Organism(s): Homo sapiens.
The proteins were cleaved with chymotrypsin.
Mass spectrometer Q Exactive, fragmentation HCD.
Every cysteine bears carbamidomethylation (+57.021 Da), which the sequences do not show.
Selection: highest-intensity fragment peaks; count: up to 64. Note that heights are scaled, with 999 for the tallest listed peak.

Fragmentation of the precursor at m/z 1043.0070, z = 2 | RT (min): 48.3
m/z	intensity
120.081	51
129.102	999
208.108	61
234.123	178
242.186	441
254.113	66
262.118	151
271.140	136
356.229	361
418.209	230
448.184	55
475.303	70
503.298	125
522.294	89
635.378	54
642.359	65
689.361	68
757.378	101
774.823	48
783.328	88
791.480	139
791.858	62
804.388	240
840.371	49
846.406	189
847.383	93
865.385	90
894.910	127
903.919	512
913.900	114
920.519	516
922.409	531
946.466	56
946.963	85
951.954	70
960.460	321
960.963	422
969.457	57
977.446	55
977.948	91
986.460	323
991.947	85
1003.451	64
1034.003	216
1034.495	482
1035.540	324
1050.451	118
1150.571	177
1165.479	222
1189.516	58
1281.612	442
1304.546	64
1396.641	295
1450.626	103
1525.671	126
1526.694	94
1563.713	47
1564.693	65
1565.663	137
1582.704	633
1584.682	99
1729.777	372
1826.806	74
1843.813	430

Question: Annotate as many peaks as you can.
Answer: {"y4": 522.294, "y5": 635.378, "y6": 791.480, "y7": 920.519, "y8": 1035.540, "y9": 1150.571, "y10": 1281.612, "y11": 1396.641, "y12": 1525.671, "y13": 1582.704, "y13(2+)": 791.858, "y14": 1729.777, "y14(2+)": 865.385, "y15": 1843.813, "y15(2+)": 922.409, "y16(2+)": 986.460, "b2": 242.186, "b3": 356.229, "b4": 503.298, "b6": 689.361, "b7": 804.388, "b9": 1050.451, "b10": 1165.479, "b12": 1450.626, "b13": 1563.713, "b14(2+)": 846.406, "b15(2+)": 903.919, "b16(2+)": 960.460, "y13-18": 1564.693, "y15-17(2+)": 913.900, "y16-18(2+)": 977.446, "y16-17(2+)": 977.948, "b15-18(2+)": 894.910, "b16-17(2+)": 951.954, "a4": 475.303, "precursor-18(2+)": 1034.003, "precursor-17(2+)": 1034.495, "internal NF-28": 234.123, "internal NF": 262.118, "internal NFGE": 448.184, "F immonium": 120.081, "b16(2+) 13C": 960.963}

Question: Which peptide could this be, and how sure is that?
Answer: IKNFGEDMDDERLKDLF
Match probability: 0.90